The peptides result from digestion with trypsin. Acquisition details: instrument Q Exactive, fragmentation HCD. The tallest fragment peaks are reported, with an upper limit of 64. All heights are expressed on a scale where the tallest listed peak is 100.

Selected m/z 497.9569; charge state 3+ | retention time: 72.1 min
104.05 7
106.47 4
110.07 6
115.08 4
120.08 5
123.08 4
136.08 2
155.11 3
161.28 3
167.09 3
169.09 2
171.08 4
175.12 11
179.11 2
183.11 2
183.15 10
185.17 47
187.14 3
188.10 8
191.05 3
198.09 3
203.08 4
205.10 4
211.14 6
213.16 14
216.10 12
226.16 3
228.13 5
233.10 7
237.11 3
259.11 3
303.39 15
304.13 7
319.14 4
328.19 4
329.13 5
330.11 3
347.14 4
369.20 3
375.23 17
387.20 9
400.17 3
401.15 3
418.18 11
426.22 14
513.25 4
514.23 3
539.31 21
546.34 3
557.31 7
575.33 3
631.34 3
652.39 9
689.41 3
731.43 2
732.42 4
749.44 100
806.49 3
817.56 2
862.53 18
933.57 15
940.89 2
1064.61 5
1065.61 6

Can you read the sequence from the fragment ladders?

Precursor m/z 497.9569 at 3+ works out to 1490.849 Da neutral mass.

y series, read from the C-terminus, beginning at water plus a proton (19.018):
y1 175.12: +156.10 = R
y2 369.20: +194.08 = H(+57.02)
y3 426.22: +57.02 = G
y4 539.31: +113.09 = L/I
y5 652.39: +113.08 = L/I
y6 749.44: +97.05 = P
y7 862.53: +113.09 = L/I
y8 933.57: +71.04 = A
y9 1064.61: +131.04 = M
Taking the last y ion from MH+ leaves 427.25 = a gap that this step does not resolve

That gives <gap 427.25>MALPLLGH(+57.02)R; these steps do not settle the rest. L is written for L/I.

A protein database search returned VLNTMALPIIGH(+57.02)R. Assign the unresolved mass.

427.25 = VLNT (calculated 427.243)
Calculated mass 1490.839 Da; observed 1490.849 Da.

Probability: 90%
Labelled peaks:
104.05  immonium M
110.07  immonium H
175.12  y1+
183.15  internal LP-CO
185.17  a2+
188.10  internal NT-CO
198.09  internal NT-H2O
203.08  internal MA
205.10  y3-NH3++
211.14  internal LP
213.16  b2+
216.10  internal NT
228.13  internal LN
233.10  internal TM
304.13  internal TMA
329.13  internal NTM-H2O
347.14  internal NTM
369.20  y2+
375.23  y6++
418.18  internal NTMA
426.22  y3+
539.31  y4+
575.33  internal PIIGH(+57.02)
631.34  y11-H2O++
652.39  y5+
732.42  y6-NH3+
749.44  y6+
862.53  y7+
933.57  y8+
1064.61  y9+
1065.61  y9+ iso1